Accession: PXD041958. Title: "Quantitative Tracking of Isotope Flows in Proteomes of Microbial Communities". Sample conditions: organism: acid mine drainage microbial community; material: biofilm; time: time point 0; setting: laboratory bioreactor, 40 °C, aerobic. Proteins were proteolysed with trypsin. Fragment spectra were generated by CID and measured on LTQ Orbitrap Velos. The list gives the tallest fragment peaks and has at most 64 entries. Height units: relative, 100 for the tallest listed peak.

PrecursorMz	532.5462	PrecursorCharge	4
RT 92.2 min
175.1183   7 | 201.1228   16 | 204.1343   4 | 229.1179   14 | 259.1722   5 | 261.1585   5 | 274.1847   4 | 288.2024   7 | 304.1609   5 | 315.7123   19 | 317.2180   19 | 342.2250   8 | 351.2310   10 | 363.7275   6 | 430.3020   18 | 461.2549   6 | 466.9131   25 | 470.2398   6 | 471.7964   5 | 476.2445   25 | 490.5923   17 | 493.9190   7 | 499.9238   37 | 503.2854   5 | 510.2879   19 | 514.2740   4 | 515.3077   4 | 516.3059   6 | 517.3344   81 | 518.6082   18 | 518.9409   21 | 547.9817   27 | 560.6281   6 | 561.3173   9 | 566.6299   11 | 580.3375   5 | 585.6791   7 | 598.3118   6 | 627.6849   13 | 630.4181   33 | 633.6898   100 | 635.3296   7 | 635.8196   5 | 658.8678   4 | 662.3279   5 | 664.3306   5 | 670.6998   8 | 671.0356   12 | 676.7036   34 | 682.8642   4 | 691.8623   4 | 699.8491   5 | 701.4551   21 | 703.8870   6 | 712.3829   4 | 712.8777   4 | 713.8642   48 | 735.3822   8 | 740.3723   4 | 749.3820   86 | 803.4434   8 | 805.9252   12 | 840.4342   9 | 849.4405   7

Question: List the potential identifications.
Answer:
1) VEIEHYEKLEGVALSLLGK 99%

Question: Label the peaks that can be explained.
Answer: 201.1228 a2 | 204.1343 y2 | 229.1179 b2 | 259.1722 y5++ | 315.7123 y6++ | 317.2180 y3 | 342.2250 y7-H2O++ | 351.2310 y7++ | 430.3020 y4 | 476.2445 b12+++ | 499.9238 b13+++ | 517.3344 y5 | 566.6299 b15+++ | 630.4181 y6 | 633.6898 y17+++ | 635.8196 b10++ | 664.3306 b11++ | 676.7036 y18+++ | 701.4551 y7 | 713.8642 b12++ | 740.3723 b13-H2O++ | 749.3820 b13++ | 805.9252 b14++ | 840.4342 b15-H2O++ | 849.4405 b15++

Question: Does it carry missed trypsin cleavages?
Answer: Missed after K8; count 1.

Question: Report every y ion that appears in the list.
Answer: y2, y3, y4, y5, y6, y7, y17 and y18.

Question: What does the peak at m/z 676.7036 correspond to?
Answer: m/z: 676.7036 | Ion: y18+++ | Description: the last 18 residues (EIEHYEKLEGVALSLLGK), charge 3+